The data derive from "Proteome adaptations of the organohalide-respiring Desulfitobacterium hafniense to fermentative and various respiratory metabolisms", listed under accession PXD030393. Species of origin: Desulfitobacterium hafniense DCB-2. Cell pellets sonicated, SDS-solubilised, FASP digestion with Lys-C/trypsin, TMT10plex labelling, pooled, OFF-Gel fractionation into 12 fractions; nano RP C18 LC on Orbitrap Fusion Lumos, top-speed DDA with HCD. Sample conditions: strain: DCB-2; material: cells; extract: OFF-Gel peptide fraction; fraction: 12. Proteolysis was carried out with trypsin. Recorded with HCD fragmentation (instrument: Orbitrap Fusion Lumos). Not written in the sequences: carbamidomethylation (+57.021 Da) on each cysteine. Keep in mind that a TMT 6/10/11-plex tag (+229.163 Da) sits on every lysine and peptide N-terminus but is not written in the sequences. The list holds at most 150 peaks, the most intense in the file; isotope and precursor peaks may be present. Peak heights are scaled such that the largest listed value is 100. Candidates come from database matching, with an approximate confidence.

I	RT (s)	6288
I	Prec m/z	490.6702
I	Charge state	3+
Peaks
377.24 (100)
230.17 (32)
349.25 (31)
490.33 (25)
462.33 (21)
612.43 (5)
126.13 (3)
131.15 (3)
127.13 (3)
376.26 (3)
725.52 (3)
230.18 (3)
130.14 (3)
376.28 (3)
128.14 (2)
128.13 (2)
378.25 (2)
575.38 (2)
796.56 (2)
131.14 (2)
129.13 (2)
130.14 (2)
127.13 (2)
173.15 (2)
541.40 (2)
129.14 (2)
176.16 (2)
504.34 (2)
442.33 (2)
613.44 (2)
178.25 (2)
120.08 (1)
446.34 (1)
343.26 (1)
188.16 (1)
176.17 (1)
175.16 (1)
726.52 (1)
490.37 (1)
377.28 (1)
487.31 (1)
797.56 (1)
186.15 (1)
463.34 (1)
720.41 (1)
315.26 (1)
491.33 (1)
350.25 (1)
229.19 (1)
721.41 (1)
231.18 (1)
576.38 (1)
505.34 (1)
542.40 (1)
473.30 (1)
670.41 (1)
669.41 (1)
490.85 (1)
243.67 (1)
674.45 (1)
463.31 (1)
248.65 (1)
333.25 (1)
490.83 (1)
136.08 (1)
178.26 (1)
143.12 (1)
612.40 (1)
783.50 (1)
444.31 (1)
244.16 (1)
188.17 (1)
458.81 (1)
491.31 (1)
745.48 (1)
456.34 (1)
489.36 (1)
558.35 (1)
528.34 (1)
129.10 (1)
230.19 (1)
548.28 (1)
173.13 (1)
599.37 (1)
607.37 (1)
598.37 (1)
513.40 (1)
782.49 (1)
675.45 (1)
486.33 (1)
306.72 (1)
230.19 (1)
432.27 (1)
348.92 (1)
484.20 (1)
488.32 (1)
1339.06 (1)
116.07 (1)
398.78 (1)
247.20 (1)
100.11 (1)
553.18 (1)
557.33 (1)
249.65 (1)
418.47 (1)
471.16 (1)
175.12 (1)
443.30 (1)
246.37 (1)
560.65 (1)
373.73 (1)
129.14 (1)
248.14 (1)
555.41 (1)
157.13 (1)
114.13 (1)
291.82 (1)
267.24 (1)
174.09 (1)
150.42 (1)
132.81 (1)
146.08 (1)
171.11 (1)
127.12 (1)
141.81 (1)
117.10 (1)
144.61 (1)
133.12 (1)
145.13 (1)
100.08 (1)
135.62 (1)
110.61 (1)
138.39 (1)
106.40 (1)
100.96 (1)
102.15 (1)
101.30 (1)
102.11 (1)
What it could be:
- LVVALAVAQK (prob. 90%)
Monoisotopic mass: 1468.9747 Da | Precursor mass error: +9.6 ppm | Precursor neutral mass: 1468.989 Da
Fragment ions:
* 126.13 = reporter ion
* 127.12 = reporter ion
* 127.13 = reporter ion
* 127.13 = reporter ion
* 128.13 = reporter ion
* 128.14 = reporter ion
* 129.13 = reporter ion
* 129.14 = reporter ion
* 129.14 = reporter ion
* 130.14 = reporter ion
* 130.14 = reporter ion
* 131.14 = reporter ion
* 131.15 = reporter ion
* 230.17 = tag ion
* 244.16 = y2-NH3 2+
* 315.26 = a1
* 343.26 = b1
* 376.28 = y1
* 377.28 = y1 M+1
* 442.33 = b2
* 486.33 = y2-H2O
* 487.31 = y2-NH3
* 488.32 = y2-NH3 M+1
* 504.34 = y2
* 505.34 = y2 M+1
* 513.40 = a3
* 541.40 = b3
* 542.40 = b3 M+1
* 558.35 = y3-NH3
* 575.38 = y3
* 576.38 = y3 M+1
* 612.43 = b4
* 613.44 = b4 M+1
* 674.45 = y4
* 675.45 = y4 M+1
* 725.52 = b5
* 726.52 = b5 M+1
* 745.48 = y5
* 796.56 = b6
* 797.56 = b6 M+1